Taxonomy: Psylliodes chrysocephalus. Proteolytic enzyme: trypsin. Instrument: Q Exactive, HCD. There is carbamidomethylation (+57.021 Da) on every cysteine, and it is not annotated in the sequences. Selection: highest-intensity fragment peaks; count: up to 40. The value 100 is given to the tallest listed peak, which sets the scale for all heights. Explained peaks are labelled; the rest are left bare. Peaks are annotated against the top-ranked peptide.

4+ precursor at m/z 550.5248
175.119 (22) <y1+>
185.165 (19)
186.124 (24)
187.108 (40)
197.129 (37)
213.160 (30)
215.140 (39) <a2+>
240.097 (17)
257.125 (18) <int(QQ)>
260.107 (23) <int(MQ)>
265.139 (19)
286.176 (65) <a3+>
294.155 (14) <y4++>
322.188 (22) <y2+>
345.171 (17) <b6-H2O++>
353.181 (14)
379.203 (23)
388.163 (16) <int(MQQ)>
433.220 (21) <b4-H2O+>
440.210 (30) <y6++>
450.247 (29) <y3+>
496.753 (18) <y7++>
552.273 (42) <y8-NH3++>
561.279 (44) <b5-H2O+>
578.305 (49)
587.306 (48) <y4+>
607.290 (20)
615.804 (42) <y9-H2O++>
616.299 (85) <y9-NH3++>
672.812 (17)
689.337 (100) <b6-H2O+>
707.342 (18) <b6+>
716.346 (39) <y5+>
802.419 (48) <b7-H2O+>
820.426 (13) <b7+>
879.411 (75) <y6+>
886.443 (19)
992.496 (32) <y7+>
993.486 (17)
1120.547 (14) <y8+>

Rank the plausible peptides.
ELAHQQIMQQIYEHQFR
Certainty: confident
Other possibilities: none found

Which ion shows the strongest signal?
What appears at m/z 689.337 is b6-H2O+, namely the first 6 residues (ELAHQQ), charge 1+ after loss of water.

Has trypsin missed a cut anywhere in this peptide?
Zero missed sites.

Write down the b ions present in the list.
b6 and b7.

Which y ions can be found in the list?
y1, y2, y3, y4, y5, y6, y7 and y8.